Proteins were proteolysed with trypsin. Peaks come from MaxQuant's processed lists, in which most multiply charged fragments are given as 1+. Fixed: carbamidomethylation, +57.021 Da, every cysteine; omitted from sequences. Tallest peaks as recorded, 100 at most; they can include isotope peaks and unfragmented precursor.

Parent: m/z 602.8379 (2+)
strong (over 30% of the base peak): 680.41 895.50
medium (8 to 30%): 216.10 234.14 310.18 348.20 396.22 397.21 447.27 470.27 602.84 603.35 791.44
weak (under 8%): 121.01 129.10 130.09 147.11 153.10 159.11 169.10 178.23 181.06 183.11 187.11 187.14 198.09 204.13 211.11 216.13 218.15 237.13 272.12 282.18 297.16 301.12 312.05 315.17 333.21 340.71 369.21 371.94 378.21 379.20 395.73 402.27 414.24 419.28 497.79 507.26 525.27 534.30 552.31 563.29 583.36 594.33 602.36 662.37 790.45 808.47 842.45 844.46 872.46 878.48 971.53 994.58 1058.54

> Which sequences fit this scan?
(-17.03)-QVVSQPLHVSK
ID confidence: firm

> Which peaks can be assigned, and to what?
129.10 y1-H2O, 130.09 y1-NH3, 147.11 y1, 159.11 internal VS-CO, 169.10 internal VS-H2O, 183.11 a2, 187.11 internal VS, 198.09 internal SQ-H2O, 211.11 b2, 216.10 internal SQ, 216.13 y2-H2O, 234.14 y2, 237.13 internal HV, 282.18 a3, 297.16 internal VSQ-H2O, 310.18 b3, 315.17 internal VSQ, 333.21 y3, 340.71 y6^2+, 348.20 internal PLH, 369.21 a4, 379.20 b4-H2O, 395.73 y7-H2O^2+, 396.22 y7-NH3^2+, 397.21 b4, 414.24 internal VVSQ, 447.27 internal PLHV, 470.27 y4, 497.79 y9^2+, 507.26 b5-H2O, 525.27 b5, 534.30 internal PLHVS, 583.36 y5, 594.33 parent-NH3^2+, 602.84 parent^2+, 680.41 y6, 790.45 y7-H2O, 791.44 y7-NH3, 808.47 y7, 872.46 b8, 878.48 y8-NH3, 895.50 y8, 971.53 b9, 994.58 y9